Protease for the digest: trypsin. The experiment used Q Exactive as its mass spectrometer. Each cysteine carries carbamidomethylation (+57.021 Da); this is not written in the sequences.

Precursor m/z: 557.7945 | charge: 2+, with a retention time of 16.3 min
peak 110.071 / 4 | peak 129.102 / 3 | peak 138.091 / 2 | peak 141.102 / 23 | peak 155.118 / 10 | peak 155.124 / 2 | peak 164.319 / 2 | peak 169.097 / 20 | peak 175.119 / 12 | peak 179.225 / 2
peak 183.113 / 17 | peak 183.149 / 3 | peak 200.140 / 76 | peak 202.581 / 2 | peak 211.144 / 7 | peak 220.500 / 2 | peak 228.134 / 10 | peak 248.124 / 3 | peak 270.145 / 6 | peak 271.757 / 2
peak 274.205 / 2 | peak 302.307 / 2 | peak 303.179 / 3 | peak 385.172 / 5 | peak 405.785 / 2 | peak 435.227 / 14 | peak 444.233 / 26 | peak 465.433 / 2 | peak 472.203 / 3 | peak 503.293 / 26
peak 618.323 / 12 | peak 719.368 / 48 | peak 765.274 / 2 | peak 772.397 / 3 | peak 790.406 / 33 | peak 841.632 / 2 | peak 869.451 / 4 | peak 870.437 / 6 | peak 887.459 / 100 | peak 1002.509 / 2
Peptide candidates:
  NLPATDSIQR, probability 99%
Modified residues: none
Monoisotopic mass: 1113.5778 Da
Explained intensity: 87%
Bonds covered: 7 of 9
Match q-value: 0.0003
Neutral mass: 1113.574 Da
Order not shown by the fragments: N1-L2, S7-I8
Marked peaks: {"141.102": "int. PA-CO", "169.097": "int. PA", "175.119": "y1", "183.149": "int. LP-CO", "200.140": "a2", "211.144": "int. LP", "228.134": "b2", "270.145": "int. PAT", "303.179": "y2", "385.172": "int. PATD", "435.227": "y8-H2O++", "444.233": "y8++", "472.203": "int. PATDS", "503.293": "y4", "618.323": "y5", "719.368": "y6", "772.397": "y7-H2O", "790.406": "y7", "869.451": "y8-H2O", "870.437": "y8-NH3", "887.459": "y8"}